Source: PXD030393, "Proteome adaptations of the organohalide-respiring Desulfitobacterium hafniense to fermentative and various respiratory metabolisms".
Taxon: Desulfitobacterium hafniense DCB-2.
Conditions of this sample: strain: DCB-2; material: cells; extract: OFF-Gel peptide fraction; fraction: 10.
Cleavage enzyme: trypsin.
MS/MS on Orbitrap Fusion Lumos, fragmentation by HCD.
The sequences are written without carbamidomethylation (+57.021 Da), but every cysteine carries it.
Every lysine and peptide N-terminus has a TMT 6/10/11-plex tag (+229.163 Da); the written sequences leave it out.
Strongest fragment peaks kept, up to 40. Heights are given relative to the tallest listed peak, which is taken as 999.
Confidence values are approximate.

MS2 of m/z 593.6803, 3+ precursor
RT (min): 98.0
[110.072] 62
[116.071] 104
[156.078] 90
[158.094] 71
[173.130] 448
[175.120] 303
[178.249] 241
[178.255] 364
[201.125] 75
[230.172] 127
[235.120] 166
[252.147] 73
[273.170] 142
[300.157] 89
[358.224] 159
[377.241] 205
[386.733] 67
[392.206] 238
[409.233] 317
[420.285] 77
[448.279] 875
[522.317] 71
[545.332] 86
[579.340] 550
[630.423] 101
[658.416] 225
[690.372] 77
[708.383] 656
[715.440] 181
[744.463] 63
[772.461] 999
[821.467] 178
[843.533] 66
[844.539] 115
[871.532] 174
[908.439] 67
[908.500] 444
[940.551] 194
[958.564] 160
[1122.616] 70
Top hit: FAPLGGVSIQ[Deamidated]GLPHR
Estimated confidence: 0.99
Calculated monoisotopic mass: 1778.0042 Da; Matched intensity: 82%; Cleavages seen: 13 of 14; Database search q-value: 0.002; Protein match: Peptidase M42 family protein (Dhaf_2766, B8FX71); Residues: 87-101; Organism: Desulfitobacterium hafniense; Residues whose order the peaks leave open: P13-H14
Ion assignments: 175.120 (y1+) | 409.233 (y3+) | 522.317 (y4+) | 579.340 (y5+) | 708.383 (y6+) | 821.467 (y7+) | 908.500 (y8+) | 377.241 (b1+) | 448.279 (b2+) | 545.332 (b3+) | 658.416 (b4+) | 715.440 (b5+) | 772.461 (b6+) | 871.532 (b7+) | 958.564 (b8+) | 158.094 (y1-NH3+) | 392.206 (y3-NH3+) | 940.551 (b8-H2O+) | 420.285 (a2+) | 630.423 (a4+) | 744.463 (a6+) | 843.533 (a7+) | 173.130 (int(SI-CO)) | 201.125 (int(SI)) | 235.120 (int(PH)) | 300.157 (int(IQ[Deamidated]G)) | 110.072 (imm H) | 230.172 (whole tag)